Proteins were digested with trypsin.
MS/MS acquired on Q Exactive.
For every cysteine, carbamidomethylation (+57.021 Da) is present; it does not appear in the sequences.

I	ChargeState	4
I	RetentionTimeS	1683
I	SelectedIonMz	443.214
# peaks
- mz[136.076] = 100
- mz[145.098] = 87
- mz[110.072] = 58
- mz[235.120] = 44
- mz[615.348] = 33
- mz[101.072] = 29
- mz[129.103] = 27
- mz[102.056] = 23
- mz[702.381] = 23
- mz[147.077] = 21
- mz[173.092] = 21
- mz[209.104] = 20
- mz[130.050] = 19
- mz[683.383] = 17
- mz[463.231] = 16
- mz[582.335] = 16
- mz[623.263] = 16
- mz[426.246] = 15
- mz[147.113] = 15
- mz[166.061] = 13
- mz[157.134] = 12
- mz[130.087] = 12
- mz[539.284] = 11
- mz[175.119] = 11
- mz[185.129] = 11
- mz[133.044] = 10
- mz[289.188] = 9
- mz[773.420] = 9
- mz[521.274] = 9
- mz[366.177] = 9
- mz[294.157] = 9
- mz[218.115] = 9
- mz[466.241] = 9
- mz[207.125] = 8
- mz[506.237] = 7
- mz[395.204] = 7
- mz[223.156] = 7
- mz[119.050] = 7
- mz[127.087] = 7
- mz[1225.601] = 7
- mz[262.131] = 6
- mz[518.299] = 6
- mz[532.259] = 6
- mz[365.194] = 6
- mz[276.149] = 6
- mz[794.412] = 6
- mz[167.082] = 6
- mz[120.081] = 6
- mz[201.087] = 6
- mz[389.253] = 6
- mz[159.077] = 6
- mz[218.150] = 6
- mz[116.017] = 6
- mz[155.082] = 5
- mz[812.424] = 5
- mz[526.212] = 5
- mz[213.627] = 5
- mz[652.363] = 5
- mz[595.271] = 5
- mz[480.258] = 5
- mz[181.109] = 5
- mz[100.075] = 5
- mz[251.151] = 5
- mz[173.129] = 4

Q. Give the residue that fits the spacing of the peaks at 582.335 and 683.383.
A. The gap comes to 101.048. The residue that fits is threonine (T), residue mass 101.048.

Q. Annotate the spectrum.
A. y1 +K 147.113, y2 +A 218.150, y3 +A 289.188, y3^2 145.098, y4 +H 426.246, y4^2 213.627, y6 +GV 582.335, y7 +T 683.383, y8 +E 812.424, b2 +TA 173.092, b11^2 623.263, y1-H2O 129.103, y1-NH3 130.087, y8-H2O 794.412, b2-H2O 155.082, int(TG) 159.077, int(HA-CO) 181.109, int(PH-CO) 207.125, int(HA) 209.104, int(HI-CO) 223.156, int(PH) 235.120, int(HI) 251.151, int(GVH) 294.157, int(GVHA) 365.194, int(HID) 366.177, int(TGVH) 395.204, int(PHID) 463.231, int(HIDC) 526.212, imm. E 102.056, imm. H 110.072, imm. C(cam) 133.044, imm. Y 136.076

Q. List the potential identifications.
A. TAPHIDCYETGVHAAK (99%)
Likely interfering peptide: LASPETIR (2+, m/z 443.76): y1 175.119, b2 185.129, y3 389.253, y5 615.348, y6 702.381, y7 773.420